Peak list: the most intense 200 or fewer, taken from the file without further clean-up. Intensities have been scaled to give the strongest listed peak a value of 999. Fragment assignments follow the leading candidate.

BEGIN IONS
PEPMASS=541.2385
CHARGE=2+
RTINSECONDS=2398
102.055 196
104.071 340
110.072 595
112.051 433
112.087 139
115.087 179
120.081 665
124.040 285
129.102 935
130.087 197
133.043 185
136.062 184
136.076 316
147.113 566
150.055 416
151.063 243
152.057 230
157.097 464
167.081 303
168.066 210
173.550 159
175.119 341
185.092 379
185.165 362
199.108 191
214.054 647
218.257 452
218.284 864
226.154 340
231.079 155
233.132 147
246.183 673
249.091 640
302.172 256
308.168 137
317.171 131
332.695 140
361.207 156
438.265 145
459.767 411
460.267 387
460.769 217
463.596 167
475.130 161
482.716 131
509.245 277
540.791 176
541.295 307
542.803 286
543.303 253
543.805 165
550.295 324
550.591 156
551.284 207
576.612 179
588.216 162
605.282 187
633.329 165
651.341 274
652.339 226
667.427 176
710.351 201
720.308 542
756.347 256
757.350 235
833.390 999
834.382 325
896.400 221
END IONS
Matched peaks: [(147.113, "y1"), (246.183, "y2"), (361.207, "y3"), (605.282, "y5"), (720.308, "y6"), (833.390, "y7"), (249.091, "b2"), (129.102, "y1-18"), (130.087, "y1-17"), (185.092, "b2-64"), (231.079, "b2-18"), (509.245, "precursor-64^2+"), (475.130, "internal DEDD"), (102.055, "E immonium")]
Top hit: TM[Oxidation]LDEDDVK
Estimated probability: 99%
Other candidates: none
Formula: C43H72N10O20S
Precursor error: -1.9 ppm
Explained intensity: 29%
Cleavages seen: 6 of 8
Precursor neutral mass: 1080.462 Da

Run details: The sample comes from Homo sapiens. Sample conditions: material: induced regulatory CD4+ T cells; treatment: UV crosslinking; extract: oligo-dT RNA interactome capture eluate, RNase treated. The proteins were cleaved with trypsin. Precursors were fragmented using HCD; instrument: Q Exactive HF.